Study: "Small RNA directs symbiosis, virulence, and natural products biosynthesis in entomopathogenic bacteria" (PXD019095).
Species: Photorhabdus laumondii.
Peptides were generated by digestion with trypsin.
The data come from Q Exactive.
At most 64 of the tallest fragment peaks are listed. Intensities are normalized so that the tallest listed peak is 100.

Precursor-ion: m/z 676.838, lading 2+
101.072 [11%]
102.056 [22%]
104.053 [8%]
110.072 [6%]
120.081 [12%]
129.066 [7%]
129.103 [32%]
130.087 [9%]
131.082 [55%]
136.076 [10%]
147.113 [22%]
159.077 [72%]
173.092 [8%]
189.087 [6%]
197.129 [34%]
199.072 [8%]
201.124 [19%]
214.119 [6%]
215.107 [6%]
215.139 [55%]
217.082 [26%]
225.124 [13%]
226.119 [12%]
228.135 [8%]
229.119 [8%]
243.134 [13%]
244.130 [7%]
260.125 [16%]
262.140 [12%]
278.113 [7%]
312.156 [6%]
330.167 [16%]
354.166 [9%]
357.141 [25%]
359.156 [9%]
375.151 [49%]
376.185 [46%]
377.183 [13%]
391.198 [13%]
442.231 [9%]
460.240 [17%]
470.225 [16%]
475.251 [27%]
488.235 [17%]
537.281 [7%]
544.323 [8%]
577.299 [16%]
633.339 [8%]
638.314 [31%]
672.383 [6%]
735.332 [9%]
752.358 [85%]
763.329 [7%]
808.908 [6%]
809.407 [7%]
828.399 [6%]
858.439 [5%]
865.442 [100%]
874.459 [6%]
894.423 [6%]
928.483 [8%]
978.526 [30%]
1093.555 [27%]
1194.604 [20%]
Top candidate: SATDIINYVNDK (near certain)
Mods: none
Molecular formula: C58H93N15O22
Matched intensity: 74%
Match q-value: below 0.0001
Protein match: DNA repair protein (GPY51_16785, A0A6L9JUY1)
Residues: 129-140
Residues the ladder does not order: S1-A2
Identified fragments: y(1) +K 147.113, y(2) +D 262.140, y(3) +N 376.185, y(4) +V 475.251, y(5) +Y 638.314, y(6) +N 752.358, y(7) +I 865.442, y(8) +I 978.526, y(9) +D 1093.555, y(10) +T 1194.604, b(2) +SA 159.077, b(3) +T 260.125, b(4) +D 375.151, b(5) +I 488.235, y(1)-H2O 129.103, y(1)-NH3 130.087, y(2)-H2O 244.130, y(3)-NH3 359.156, y(6)-NH3 735.332, b(4)-H2O 357.141, b(5)-H2O 470.225, a(2) 131.082, a(5) 460.240, internal-AT 173.092, internal-TD-CO 189.087, internal-TD-H2O 199.072, internal-DI-CO 201.124, internal-VN 214.119, internal-TD 217.082, internal-IN 228.135, internal-DI 229.119, internal-NY 278.113, internal-TDI-H2O 312.156, internal-TDI 330.167, internal-NYV 377.183, internal-INY 391.198, immonium Y 136.076